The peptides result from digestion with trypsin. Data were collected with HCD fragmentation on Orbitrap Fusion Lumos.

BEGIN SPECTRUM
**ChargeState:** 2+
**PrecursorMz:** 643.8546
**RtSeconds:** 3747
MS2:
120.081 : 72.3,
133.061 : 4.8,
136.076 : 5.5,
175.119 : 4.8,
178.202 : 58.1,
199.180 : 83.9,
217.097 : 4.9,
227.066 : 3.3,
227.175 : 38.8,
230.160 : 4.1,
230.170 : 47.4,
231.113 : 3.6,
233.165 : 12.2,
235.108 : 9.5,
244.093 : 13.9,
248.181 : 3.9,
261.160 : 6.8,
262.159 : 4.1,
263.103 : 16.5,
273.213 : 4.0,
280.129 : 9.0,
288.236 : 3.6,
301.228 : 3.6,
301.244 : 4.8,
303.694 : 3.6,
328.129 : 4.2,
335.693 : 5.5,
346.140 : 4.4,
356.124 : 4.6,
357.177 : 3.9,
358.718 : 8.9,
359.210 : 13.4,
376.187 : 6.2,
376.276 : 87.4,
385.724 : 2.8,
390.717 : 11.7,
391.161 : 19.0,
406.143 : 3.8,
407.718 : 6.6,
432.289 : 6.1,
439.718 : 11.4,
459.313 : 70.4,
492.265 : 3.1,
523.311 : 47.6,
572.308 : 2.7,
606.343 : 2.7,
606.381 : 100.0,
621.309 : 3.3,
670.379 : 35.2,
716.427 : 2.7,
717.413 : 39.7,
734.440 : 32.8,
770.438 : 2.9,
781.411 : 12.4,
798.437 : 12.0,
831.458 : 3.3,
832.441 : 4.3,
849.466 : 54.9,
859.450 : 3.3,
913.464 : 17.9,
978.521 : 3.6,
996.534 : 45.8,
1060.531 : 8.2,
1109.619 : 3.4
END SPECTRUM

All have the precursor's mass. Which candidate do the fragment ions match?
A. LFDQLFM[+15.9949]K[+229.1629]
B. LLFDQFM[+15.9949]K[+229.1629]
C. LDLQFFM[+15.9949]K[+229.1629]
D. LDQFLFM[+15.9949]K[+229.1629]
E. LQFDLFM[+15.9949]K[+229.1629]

B fits best. Counting the matched b and y ions gives 5 for A, 7 for B, 3 for C, 4 for D and 3 for E.

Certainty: 99%
Matched peaks: immonium F (120.081) | a2 (199.180) | b2 (227.175) | whole tag (230.170) | internal LFD (376.187) | y1 (376.276) | internal FDQ (391.161) | y2-CH4SO (459.313) | y2 (523.311) | y3-CH4SO (606.381) | y3 (670.379) | y4-CH4SO (734.440) | y4-NH3 (781.411) | y4 (798.437) | y5-CH4SO (849.466) | y5 (913.464) | y6-CH4SO (996.534) | y6 (1060.531) | y7-CH4SO (1109.619)